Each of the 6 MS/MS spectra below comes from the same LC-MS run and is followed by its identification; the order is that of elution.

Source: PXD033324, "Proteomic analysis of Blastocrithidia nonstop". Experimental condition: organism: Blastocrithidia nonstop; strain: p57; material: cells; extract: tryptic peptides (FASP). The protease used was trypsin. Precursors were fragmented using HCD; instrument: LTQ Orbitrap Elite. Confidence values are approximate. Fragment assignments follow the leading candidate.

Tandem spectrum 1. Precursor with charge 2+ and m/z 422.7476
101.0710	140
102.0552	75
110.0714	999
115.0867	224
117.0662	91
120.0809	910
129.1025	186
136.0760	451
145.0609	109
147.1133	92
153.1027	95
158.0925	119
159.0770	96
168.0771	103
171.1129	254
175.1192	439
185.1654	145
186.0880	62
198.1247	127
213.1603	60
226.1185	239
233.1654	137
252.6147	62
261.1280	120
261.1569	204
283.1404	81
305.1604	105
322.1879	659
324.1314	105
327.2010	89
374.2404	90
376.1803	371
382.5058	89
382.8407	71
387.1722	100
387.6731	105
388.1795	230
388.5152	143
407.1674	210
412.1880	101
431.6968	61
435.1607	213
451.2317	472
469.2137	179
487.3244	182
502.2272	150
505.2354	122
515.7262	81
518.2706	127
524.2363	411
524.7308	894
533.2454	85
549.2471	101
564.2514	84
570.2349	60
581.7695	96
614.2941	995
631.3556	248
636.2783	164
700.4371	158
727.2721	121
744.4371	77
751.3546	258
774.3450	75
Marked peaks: 117.0662 = a2+ | 129.1025 = y1-H2O+ | 145.0609 = b2+ | 147.1133 = y1+ | 261.1569 = y2+ | 374.2404 = y3+ | 487.3244 = y4+ | 700.4371 = y7+
Matches:
#1 GSGGVLLNK (probable, 90%)
Modifications: none; Chemical formula: C36H65N11O12; Intensity explained: 8%; Stretches of unproven order: G1-S2, G3-V5

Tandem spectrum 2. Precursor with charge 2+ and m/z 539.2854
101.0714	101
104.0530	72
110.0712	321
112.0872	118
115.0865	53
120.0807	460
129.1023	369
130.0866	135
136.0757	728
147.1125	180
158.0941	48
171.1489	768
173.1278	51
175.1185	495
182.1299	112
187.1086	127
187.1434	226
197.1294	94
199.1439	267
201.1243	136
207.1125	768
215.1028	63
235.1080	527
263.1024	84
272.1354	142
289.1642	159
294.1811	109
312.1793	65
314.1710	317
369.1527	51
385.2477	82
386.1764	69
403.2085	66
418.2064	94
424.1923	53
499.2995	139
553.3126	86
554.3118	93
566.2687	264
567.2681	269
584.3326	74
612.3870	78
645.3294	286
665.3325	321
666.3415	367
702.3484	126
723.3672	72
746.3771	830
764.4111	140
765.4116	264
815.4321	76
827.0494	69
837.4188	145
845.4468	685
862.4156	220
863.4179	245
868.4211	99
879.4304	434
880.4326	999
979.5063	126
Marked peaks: 112.0872 = immonium R-NH3 | 136.0757 = immonium Y | 158.0941 = y1-NH3+ | 171.1489 = a2+ | 175.1185 = y1+ | 199.1439 = b2+ | 272.1354 = y2-NH3+ | 289.1642 = y2+ | 314.1710 = b3+ | 386.1764 = y3-NH3+ | 403.2085 = y3+ | 566.2687 = y4+ | 665.3325 = y5+ | 764.4111 = y6+ | 862.4156 = y7-NH3+ | 879.4304 = y7+
Matches:
#1 VVDVVYNNR (confident, 99%)
Modifications: none; Chemical formula: C47H76N14O15; Intensity explained: 33%; Stretches of unproven order: none

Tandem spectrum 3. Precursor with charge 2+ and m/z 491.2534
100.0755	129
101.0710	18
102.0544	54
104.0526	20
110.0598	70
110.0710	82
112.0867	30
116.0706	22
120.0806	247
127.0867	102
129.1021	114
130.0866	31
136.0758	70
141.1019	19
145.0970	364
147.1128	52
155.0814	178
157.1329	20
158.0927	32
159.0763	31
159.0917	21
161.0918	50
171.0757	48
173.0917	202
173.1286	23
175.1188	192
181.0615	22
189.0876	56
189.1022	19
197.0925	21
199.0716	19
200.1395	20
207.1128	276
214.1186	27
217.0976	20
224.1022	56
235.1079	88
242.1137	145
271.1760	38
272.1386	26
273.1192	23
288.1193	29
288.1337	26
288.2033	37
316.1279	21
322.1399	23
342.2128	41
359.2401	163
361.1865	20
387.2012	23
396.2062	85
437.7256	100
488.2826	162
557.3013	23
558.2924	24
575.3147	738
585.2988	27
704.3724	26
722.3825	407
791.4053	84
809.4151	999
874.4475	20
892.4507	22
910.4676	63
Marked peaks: 102.0544 = immonium E | 112.0867 = immonium R-NH3 | 120.0806 = immonium F | 145.0970 = a2+ | 155.0814 = b2-H2O+ | 158.0927 = y1-NH3+ | 161.0918 = int(TS-CO) | 171.0757 = int(TS-H2O) | 173.0917 = b2+ | 175.1188 = y1+ | 189.0876 = int(TS) | 207.1128 = int(SF-CO) | 217.0976 = int(SF-H2O) | 235.1079 = int(SF) | 242.1137 = b3-H2O+ | 271.1760 = y2-NH3+ | 288.1193 = int(SEA) | 288.2033 = y2+ | 322.1399 = int(SFS) | 342.2128 = y3-NH3+ | 359.2401 = y3+ | 396.2062 = y7-H2O++ | 488.2826 = y4+ | 557.3013 = y5-H2O+ | 558.2924 = y5-NH3+ | 575.3147 = y5+ | 704.3724 = y6-H2O+ | 722.3825 = y6+ | 791.4053 = y7-H2O+ | 809.4151 = y7+ | 892.4507 = y8-H2O+ | 910.4676 = y8+
Matches:
#1 ATSFSEALR (confident, 99%)
Modifications: none; Chemical formula: C42H68N12O15; Intensity explained: 79%; Stretches of unproven order: none

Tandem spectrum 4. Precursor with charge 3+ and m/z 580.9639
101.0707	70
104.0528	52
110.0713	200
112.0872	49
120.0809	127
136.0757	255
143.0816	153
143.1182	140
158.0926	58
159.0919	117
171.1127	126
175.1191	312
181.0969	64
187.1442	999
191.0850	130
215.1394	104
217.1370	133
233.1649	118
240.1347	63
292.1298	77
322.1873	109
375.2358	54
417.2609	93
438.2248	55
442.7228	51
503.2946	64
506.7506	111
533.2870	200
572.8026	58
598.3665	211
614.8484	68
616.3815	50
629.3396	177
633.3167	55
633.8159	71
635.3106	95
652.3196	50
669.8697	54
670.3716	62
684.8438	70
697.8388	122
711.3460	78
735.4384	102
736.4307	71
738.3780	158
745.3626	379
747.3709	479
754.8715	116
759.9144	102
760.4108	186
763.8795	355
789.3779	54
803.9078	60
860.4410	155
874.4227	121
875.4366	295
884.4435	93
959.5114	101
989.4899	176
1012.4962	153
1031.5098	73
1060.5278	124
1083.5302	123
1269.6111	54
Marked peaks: 110.0713 = immonium H | 112.0872 = immonium R-NH3 | 120.0809 = immonium F | 143.1182 = int(IG-CO) | 158.0926 = y1-NH3+ | 159.0919 = immonium W | 171.1127 = int(IG) | 175.1191 = y1+ | 187.1442 = a2+ | 215.1394 = b2+ | 322.1873 = y2+ | 438.2248 = y7++ | 506.7506 = y8++ | 635.3106 = y10++ | 684.8438 = y11++ | 738.3780 = y6+ | 754.8715 = y13-H2O++ | 763.8795 = y13++ | 875.4366 = y7+ | 1012.4962 = y8+ | 1083.5302 = y9+ | 1269.6111 = y10+
Matches:
#1 TIGTVWAHHTSVEFR (confident, 99%)
Modifications: none; Chemical formula: C79H117N23O22; Intensity explained: 44%; Stretches of unproven order: T1-I2, G3-T4, T10-E13

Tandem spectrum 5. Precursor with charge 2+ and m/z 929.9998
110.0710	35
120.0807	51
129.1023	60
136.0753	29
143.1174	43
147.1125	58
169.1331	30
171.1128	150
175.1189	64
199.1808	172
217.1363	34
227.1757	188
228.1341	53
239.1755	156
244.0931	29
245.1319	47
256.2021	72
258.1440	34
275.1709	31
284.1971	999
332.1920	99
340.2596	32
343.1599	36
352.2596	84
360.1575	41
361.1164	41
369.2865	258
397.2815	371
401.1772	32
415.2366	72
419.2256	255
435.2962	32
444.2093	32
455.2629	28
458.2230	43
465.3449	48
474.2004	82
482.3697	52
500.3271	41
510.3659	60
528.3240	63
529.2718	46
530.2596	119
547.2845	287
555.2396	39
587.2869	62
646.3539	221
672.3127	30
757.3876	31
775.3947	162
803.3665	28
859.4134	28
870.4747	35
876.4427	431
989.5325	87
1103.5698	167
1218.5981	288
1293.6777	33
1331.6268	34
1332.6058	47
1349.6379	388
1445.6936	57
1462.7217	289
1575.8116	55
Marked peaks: 129.1023 = y1-H2O+ | 143.1174 = a2+ | 147.1125 = y1+ | 171.1128 = b2+ | 199.1808 = int(II-CO) | 217.1363 = int(LM-CO) | 227.1757 = int(II) | 228.1341 = int(NI) | 245.1319 = int(LM) | 256.2021 = a3+ | 258.1440 = y2-NH3+ | 275.1709 = y2+ | 284.1971 = b3+ | 332.1920 = y3+ | 340.2596 = int(IIL) | 343.1599 = int(DNI) | 360.1575 = int(LMD) | 361.1164 = int(MDN) | 369.2865 = a4+ | 397.2815 = b4+ | 401.1772 = int(QSGQ) | 419.2256 = y4+ | 444.2093 = int(DNIT) | 458.2230 = int(NITE) | 474.2004 = int(LMDN) | 482.3697 = a5+ | 510.3659 = b5+ | 529.2718 = y5-H2O+ | 530.2596 = y5-NH3+ | 547.2845 = y5+ | 646.3539 = y6+ | 757.3876 = y7-H2O+ | 775.3947 = y7+ | 859.4134 = y8-NH3+ | 870.4747 = b8+ | 876.4427 = y8+ | 989.5325 = y9+ | 1103.5698 = y10+ | 1218.5981 = y11+ | 1331.6268 = y12-H2O+ | 1332.6058 = y12-NH3+ | 1349.6379 = y12+ | 1445.6936 = y13-NH3+ | 1462.7217 = y13+ | 1575.8116 = y14+
Matches:
#1 IGIILMDNITEVQSGQK (confident, 99%)
Modifications: none; Chemical formula: C80H139N21O27S; Intensity explained: 87%; Stretches of unproven order: I1-G2

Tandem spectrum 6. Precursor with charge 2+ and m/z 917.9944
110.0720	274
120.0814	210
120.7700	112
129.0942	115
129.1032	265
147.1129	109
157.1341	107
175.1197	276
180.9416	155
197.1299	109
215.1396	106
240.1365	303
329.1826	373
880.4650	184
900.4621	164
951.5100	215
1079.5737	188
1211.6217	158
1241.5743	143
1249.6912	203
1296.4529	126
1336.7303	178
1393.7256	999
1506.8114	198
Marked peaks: 120.0814 = immonium F | 175.1197 = y1+ | 197.1299 = int(LT-H2O) | 215.1396 = int(LT) | 240.1365 = b3-H2O+ | 329.1826 = b4+ | 880.4650 = y7+ | 951.5100 = y8+ | 1079.5737 = y9+ | 1393.7256 = y13+ | 1506.8114 = y14+
Matches:
#1 GTVAIGSGLQAWAFSLTR (probable, 90%)
Modifications: none; Chemical formula: C83H131N23O24; Intensity explained: 60%; Stretches of unproven order: G1-A4, G6-L9, W12-T17